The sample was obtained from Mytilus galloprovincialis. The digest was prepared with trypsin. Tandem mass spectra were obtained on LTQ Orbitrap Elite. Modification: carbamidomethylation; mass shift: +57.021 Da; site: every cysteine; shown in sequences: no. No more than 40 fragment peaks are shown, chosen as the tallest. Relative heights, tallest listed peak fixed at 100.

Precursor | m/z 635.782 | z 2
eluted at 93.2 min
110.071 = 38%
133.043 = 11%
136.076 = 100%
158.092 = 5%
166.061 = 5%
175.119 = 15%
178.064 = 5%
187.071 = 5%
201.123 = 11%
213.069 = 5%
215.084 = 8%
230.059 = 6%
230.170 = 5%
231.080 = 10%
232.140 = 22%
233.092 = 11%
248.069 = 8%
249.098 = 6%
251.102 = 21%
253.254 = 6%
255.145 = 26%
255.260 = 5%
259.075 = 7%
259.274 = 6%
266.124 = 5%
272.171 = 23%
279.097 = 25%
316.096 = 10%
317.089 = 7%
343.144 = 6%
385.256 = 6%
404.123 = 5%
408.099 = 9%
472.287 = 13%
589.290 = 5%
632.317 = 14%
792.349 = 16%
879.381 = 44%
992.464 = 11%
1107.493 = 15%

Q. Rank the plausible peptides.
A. YDLSCCSLPR, 99%

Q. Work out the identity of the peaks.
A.
175.119,y1
272.171,y2
385.256,y3
472.287,y4
632.317,y5
792.349,y6
879.381,y7
992.464,y8
1107.493,y9
279.097,b2
158.092,y1-17
255.145,y2-17
251.102,a2
201.123,internal LS
230.059,internal SC-18
248.069,internal SC
408.099,internal SCC
133.043,immonium C(cam)
136.076,immonium Y

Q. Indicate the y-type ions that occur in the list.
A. y1, y2, y3, y4, y5, y6, y7, y8 and y9.

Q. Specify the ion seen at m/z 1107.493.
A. For m/z 1107.493, the assignment is y9: the last 9 residues (DLSCCSLPR), charge 1+.

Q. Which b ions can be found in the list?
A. b2.